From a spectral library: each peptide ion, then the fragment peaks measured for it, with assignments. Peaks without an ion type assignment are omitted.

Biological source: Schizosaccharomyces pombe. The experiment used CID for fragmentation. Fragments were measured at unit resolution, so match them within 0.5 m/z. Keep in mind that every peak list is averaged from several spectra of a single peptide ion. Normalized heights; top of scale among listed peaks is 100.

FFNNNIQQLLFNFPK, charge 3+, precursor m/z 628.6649
244.10 (3) "y2"
439.70 (9) "b7²⁺ or y7²⁺"
494.80 (11) "b8-H2O²⁺ or y8-H2O²⁺"
503.90 (27) "y8²⁺ or b8²⁺"
505.20 (18) "y4"
560.40 (100) "b9²⁺"
568.00 (11) "y9²⁺"
652.40 (84) "y5"
653.30 (26) "y5 iso1"
750.40 (13) "b6"
751.30 (5) "b6 iso1"
765.60 (56) "y6"
766.60 (17) "y6 iso1"
795.40 (4) "y13²⁺"
821.10 (22) "b13²⁺"
878.40 (22) "b7 or y7"
1006.60 (36) "y8"
Match probability: 99%

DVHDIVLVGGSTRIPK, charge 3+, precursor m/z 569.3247
408.50 (11) "y8²⁺"
457.90 (10) "y9²⁺"
498.20 (100) "y14³⁺"
531.10 (28) "y15³⁺"
580.30 (6) "b5"
614.50 (7) "y5"
620.60 (11) "y12²⁺"
675.50 (13) "b13²⁺"
678.10 (45) "y13²⁺"
701.50 (6) "y6"
746.70 (34) "y14²⁺"
758.50 (11) "y7"
759.60 (6) "y7 iso1"
792.50 (20) "b7"
793.40 (11) "b7 iso1"
815.50 (36) "y8"
816.50 (14) "y8 iso1"
914.60 (6) "y9"
Match probability: 99%

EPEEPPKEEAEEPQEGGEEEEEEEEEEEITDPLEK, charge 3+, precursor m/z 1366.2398
486.30 (35) "y4"
601.30 (11) "y5"
702.20 (22) "y6"
703.30 (8) "y6 iso1"
815.40 (22) "y7"
816.40 (8) "y7 iso1"
1073.40 (15) "y9"
1175.20 (12) "y20²⁺"
1202.50 (18) "y10"
1205.00 (44) "y31³⁺"
1239.90 (11) "y21²⁺"
1247.40 (19) "b11-H2O"
1248.20 (23) "y32³⁺"
1352.10 (47) "y23²⁺"
1416.60 (18) "y24²⁺"
1460.50 (13) "y12"
1480.90 (9) "y25²⁺"
1516.80 (16) "y26²⁺"
1577.10 (8) "b27²⁺"
1641.90 (11) "b28²⁺"
1698.10 (15) "b29²⁺"
1748.70 (18) "b15"
1749.50 (9) "b15 iso1"
1758.30 (15) "y30²⁺"
1806.40 (55) "b31²⁺"
1807.20 (100) "y31²⁺"
1976.10 (16) "b34²⁺ or y34-NH3²⁺"
Match probability: 99%